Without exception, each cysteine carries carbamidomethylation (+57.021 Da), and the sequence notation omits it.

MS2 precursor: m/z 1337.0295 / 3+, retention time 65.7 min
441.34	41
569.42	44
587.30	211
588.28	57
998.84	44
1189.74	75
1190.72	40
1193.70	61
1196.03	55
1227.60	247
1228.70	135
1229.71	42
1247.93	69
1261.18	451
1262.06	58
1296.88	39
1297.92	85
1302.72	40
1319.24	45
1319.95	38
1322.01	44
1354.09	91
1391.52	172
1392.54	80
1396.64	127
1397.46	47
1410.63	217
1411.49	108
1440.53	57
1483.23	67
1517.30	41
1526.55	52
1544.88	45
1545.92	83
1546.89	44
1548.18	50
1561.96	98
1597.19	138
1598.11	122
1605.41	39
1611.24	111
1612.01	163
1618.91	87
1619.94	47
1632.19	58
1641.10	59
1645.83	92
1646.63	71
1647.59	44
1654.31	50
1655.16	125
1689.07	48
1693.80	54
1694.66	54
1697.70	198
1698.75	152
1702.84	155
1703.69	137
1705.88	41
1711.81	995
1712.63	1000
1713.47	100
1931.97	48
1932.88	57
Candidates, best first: unidentified

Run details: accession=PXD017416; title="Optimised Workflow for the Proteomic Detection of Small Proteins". The sample is from Bacillus subtilis subsp. subtilis str. 168. Sample details: strain: 168 trp+; material: cells (intracellular proteins); extract: Lys-C digest; method: LTQ Orbitrap Elite, CID. The peptide ions were fragmented by CID. Expect fragment mass errors of up to 0.5 m/z.